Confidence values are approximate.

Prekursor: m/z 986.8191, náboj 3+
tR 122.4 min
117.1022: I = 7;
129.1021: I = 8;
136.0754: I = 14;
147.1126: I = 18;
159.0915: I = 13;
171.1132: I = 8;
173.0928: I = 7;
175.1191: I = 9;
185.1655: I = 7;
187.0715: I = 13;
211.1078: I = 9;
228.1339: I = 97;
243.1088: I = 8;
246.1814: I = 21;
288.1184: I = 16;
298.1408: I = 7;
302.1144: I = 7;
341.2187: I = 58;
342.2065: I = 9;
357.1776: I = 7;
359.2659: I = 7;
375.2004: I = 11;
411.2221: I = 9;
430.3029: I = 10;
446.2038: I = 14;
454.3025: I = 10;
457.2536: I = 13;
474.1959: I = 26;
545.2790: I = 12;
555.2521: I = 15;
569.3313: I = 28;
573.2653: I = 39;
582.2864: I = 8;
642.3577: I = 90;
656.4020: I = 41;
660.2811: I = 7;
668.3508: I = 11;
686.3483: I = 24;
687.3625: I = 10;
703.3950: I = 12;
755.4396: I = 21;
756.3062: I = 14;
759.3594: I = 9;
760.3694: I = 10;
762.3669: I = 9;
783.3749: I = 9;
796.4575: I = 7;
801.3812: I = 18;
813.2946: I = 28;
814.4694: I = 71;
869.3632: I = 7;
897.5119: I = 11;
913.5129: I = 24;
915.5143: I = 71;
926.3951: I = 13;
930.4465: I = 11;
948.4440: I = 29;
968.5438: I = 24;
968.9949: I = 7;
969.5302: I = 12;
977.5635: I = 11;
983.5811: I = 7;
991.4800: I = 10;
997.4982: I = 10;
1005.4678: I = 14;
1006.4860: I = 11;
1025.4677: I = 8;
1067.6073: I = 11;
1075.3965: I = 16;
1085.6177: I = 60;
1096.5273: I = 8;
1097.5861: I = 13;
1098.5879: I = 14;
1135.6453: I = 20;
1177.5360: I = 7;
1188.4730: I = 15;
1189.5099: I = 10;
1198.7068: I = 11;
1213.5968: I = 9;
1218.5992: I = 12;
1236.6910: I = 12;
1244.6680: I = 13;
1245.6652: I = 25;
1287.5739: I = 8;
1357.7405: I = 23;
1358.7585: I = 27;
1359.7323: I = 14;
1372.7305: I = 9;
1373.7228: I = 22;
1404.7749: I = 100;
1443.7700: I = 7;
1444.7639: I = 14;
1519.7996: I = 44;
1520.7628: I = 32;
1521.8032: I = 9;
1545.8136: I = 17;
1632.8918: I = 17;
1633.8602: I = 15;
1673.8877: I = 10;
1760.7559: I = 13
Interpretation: TADWVLDFGPEGGDGGGEIVATGTPEAIVK
Match confidence: 99%
Alternative assignments: none
Chemical formula: C131H200N32O46
Monoisotopic mass: 2957.4294 Da
Mass error: +2.0 ppm
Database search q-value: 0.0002
Observed mass: 2957.435 Da
Residues the ladder does not order: T1-A2, P10-E18, V20-A21, G23-T24, P25-E26
Peaks accounted for:
y1-H2O: 129.1021
y1: 147.1126
imm. W: 159.0915
b2: 173.0928
y2: 246.1814
b3: 288.1184
internal-PEA: 298.1408
internal-GGEI: 357.1776
y3: 359.2659
internal-PEAI: 411.2221
y4: 430.3029
a4: 446.2038
b4: 474.1959
b5-H2O: 555.2521
b5: 573.2653
y6: 656.4020
b6-H2O: 668.3508
b6: 686.3483
b7-H2O: 783.3749
y8-H2O: 796.4575
b7: 801.3812
y8: 814.4694
y9-H2O: 897.5119
y9: 915.5143
b8-H2O: 930.4465
b8: 948.4440
y10-H2O: 968.5438
y21-NH3^2: 968.9949
y10-NH3: 969.5302
y22-NH3^2: 997.4982
b9: 1005.4678
y11-H2O: 1067.6073
y11: 1085.6177
y12: 1198.7068
b18: 1760.7559

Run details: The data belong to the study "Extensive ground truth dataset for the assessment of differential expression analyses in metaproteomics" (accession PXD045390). Digest: trypsin. MS instrument: Orbitrap Exploris 480 | fragmentation: HCD.